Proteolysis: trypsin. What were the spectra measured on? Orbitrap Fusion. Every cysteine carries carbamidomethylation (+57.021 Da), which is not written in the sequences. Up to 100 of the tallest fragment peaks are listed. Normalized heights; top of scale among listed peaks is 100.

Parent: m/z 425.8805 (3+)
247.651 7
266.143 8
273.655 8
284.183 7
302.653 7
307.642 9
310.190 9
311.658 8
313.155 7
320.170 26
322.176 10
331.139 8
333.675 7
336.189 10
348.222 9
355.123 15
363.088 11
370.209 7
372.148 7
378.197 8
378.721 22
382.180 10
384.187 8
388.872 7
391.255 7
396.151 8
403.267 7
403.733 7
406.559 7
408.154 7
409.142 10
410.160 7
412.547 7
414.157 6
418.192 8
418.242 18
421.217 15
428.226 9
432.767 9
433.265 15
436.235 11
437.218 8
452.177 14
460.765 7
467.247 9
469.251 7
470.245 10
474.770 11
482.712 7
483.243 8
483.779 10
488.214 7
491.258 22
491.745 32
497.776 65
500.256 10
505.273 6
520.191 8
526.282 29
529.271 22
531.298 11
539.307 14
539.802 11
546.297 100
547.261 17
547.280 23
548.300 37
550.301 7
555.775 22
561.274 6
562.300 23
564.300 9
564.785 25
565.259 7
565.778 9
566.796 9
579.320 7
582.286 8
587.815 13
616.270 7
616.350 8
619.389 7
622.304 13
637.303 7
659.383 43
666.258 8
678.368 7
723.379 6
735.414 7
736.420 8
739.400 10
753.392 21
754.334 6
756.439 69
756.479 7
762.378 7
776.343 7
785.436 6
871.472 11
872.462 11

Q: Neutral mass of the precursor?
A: 1274.620 Da. Working: subtract the proton mass 1.00728 from the m/z, then multiply by 3.

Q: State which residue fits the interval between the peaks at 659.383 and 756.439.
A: Spacing 97.056 -> proline (P), residue mass 97.053.

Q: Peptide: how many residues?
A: 10 amino acid residues.

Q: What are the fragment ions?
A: 418.242 [y3 +KDR], 546.297 [y4 +Q], 273.655 [y4^2], 659.383 [y5 +I], 756.439 [y6 +P], 378.721 [y6^2], 871.472 [y7 +D], 436.235 [y7^2], 500.256 [y8^2 +Q], 564.785 [y9^2 +E], 529.271 [y4-NH3], 739.400 [y6-NH3], 370.209 [y6-NH3^2], 491.258 [y8-H2O^2], 491.745 [y8-NH3^2], 555.775 [y9-H2O^2]

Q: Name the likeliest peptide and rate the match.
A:
1) FEQDPIQKDR (confidence 0.99)

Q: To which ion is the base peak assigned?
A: The peak at m/z 546.297 is assigned to y4, which represents the last 4 residues (QKDR), charge 1+.

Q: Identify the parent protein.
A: Type VI secretion system contractile sheath protein TssC (BWK62_03160, A0A246GDC0, Flavobacterium columnare), residues 407 to 416 (shared; other genes: 5).